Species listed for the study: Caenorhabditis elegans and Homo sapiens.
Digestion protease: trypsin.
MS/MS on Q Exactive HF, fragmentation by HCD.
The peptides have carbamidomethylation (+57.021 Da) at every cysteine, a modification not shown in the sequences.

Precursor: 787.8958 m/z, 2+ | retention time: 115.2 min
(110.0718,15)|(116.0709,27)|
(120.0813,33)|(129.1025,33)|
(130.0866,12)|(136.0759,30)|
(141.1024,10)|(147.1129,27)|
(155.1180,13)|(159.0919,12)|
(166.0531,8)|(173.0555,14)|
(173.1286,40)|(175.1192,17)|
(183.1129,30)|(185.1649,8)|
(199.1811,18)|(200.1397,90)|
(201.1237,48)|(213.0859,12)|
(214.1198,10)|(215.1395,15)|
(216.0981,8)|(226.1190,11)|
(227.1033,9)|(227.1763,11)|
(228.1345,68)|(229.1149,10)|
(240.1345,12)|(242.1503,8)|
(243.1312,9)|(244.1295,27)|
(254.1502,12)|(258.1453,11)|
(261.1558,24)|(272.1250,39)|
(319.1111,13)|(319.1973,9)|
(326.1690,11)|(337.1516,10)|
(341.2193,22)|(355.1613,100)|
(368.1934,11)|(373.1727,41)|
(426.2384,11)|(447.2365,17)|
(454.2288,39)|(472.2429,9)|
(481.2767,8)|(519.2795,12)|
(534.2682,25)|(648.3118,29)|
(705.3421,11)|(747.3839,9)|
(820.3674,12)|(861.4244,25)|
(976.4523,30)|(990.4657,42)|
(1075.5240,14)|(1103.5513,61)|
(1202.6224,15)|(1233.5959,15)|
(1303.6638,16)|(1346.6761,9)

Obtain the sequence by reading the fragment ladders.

The precursor ion (m/z 787.8958, charge 2+) has a neutral mass of 1573.777 Da.

Starting from water plus a proton (19.018), the y series reads from the C-terminus:
y1 147.1129: +128.0951 = K
y2 261.1558: +114.0429 = N
y3 447.2365: +186.0807 = W
y4 534.2682: +87.0317 = S
y5 648.3118: +114.0436 = N
y6 747.3839: +99.0721 = V
y7 861.4244: +114.0405 = N
y8 990.4657: +129.0413 = E
y9 1103.5513: +113.0856 = L/I
y10 1202.6224: +99.0711 = V
y11 1303.6638: +101.0414 = T
End of the y ladder to MH+: 271.12 = a gap that may be D + R (this step gives no order)

b ladder as read from the N-terminus, with a proton (1.007) as the base:
b2 173.0555: +172.0482 = a gap that may be D + G (this step gives no order)
b3 272.1250: +99.0695 = V
b4 373.1727: +101.0477 = T
b5 472.2429: +99.0702 = V

These steps get as far as [172.0482 Da]VTVLENVNSWNK, leaving the gaps open. Leu and Ile weigh the same, so both are written L.

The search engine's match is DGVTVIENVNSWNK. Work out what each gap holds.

172.0482 = DG (calculated 172.048)
Its calculated mass is 1573.774 Da, and the precursor gives 1573.777.

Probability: 99%
Fragment ions:
y1-H2O: 129.1025
y1-NH3: 130.0866
y1: 147.1129
imm W: 159.0919
b2: 173.0555
internal VT-CO: 173.1286
internal VT-H2O: 183.1129
internal VT: 201.1237
internal NV: 214.1198
internal GVT-H2O: 240.1345
a3: 244.1295
internal GVT: 258.1453
y2: 261.1558
b3: 272.1250
b4-H2O: 355.1613
b4: 373.1727
y3: 447.2365
b5-H2O: 454.2288
b5: 472.2429
y4: 534.2682
y5: 648.3118
y6: 747.3839
y7: 861.4244
y8: 990.4657
y9: 1103.5513
y10: 1202.6224
y11: 1303.6638
Further peaks fit a co-eluting peptide: NILSAVGVDADAETAK/2 at m/z 787.41, with b2 228.1345, y3 319.1973, b3 341.2193, y5 519.2795, y7 705.3421, y8 820.3674, y11 1075.5240, y13 1233.5959, y14 1346.6761